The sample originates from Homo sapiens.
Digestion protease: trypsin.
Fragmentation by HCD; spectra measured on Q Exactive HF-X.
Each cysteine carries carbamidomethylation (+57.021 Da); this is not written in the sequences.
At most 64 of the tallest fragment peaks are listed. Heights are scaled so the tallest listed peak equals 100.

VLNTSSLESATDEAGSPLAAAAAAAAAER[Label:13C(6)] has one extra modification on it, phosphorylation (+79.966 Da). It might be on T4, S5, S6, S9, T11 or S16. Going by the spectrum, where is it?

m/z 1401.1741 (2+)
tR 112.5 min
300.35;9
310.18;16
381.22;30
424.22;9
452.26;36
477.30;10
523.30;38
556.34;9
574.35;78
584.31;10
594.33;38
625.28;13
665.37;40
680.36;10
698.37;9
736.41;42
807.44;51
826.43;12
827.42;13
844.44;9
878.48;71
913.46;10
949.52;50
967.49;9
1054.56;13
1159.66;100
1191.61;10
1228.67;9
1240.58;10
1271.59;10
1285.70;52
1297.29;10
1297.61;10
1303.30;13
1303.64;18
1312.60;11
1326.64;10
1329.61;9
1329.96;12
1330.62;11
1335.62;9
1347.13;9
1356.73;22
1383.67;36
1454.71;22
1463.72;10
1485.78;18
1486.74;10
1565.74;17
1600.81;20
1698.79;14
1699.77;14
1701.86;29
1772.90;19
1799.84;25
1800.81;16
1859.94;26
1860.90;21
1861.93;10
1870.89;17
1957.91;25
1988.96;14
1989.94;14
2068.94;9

S16 fits y15 at 1383.67, y16 at 1454.71 and y18 at 1698.79; the alternative, T11, fails to. With the modification on S16 there is a fit to y15 at 1383.67, y16 at 1454.71 and y19 at 1799.84; with it on S9 there is not. Judged by y15 at 1383.67, y19 at 1799.84 and y21 at 1957.91, the fit is to S16 and not to S6. It is on S16, making the peptide VLNTSSLESATDEAGS[Phospho]PLAAAAAAAAAER[Label:13C(6)].

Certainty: 0.99
Fragment annotation: y2 +ER[Label:13C(6)] (310.18); y3 +A (381.22); y4 +A (452.26); y5 +A (523.30); y6 +A (594.33); y7 +A (665.37); y8 +A (736.41); y9 +A (807.44); y10 +A (878.48); y11 +A (949.52); y13 +PL (1159.66); y15 +GS[Phospho] (1383.67); y16 +A (1454.71); y18 +DE (1698.79); y19 +T (1799.84); y20 +A (1870.89); y21 +S (1957.91); b8 (844.44); y14-H3PO4 (1228.67); y15-H3PO4 (1285.70); y16-H3PO4 (1356.73); y17-H3PO4 (1485.78); y17-H2O (1565.74); y18-H3PO4 (1600.81); y19-H3PO4 (1701.86); y20-H3PO4 (1772.90); y21-H3PO4 (1859.94); y22-H3PO4 (1988.96); y22-H2O (2068.94); b6-H2O (584.31); b7-NH3 (698.37); b8-H2O (826.43); b8-NH3 (827.42); b13-H2O (1329.61); b13-H2O 13C (1330.62)